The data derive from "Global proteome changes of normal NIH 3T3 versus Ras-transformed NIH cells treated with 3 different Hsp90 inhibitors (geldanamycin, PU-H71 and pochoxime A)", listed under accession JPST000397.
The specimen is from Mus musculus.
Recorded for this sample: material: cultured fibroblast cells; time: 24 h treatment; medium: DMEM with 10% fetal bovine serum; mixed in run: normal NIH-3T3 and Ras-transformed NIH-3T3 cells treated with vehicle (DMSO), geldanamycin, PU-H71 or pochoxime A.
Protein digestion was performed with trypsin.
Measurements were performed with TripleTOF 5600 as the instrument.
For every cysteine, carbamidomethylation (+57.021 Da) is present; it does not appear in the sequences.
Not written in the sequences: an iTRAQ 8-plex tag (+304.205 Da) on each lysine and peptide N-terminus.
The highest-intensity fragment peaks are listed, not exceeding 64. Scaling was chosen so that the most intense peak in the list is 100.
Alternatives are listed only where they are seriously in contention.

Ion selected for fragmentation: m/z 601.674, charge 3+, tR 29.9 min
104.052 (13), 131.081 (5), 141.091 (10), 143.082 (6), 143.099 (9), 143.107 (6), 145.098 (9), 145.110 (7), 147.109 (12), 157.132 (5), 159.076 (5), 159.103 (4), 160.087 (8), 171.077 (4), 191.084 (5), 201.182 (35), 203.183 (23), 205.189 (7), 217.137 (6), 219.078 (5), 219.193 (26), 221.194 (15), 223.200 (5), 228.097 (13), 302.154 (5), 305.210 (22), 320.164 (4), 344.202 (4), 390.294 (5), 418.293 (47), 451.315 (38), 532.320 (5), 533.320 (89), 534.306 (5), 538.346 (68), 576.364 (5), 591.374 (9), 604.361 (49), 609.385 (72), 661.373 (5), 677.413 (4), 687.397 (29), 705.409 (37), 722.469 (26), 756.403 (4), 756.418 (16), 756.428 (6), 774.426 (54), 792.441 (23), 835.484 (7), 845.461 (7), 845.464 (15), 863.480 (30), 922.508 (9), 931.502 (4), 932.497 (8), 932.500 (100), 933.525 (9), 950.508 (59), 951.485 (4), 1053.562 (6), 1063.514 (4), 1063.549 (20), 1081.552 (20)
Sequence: IDATSASMLASK
Reliability: 99%
Other candidates: none found
Calculated monoisotopic mass: 1802.0069 Da
From protein: Protein disulfide-isomerase A4 (Pdia4, P08003)
Residues: 113-124
Observed mass: 1802.000 Da
Order not shown by the fragments: none
Annotated peaks: 104.052 = imm M, 131.081 = int(SA-CO), 159.076 = int(SA), 191.084 = int(SM-CO), 219.078 = int(SM), 305.210 = intact tag, 418.293 = b1+, 451.315 = y1+, 533.320 = b2+, 538.346 = y2+, 576.364 = a3+, 591.374 = y3-H2O+, 604.361 = b3+, 609.385 = y3+, 677.413 = a4+, 687.397 = b4-H2O+, 705.409 = b4+, 722.469 = y4+, 774.426 = b5-H2O+, 792.441 = b5+, 835.484 = a6+, 845.464 = b6-H2O+, 863.480 = b6+, 922.508 = a7+, 932.500 = b7-H2O+, 950.508 = b7+, 1063.549 = b8-H2O+, 1081.552 = b8+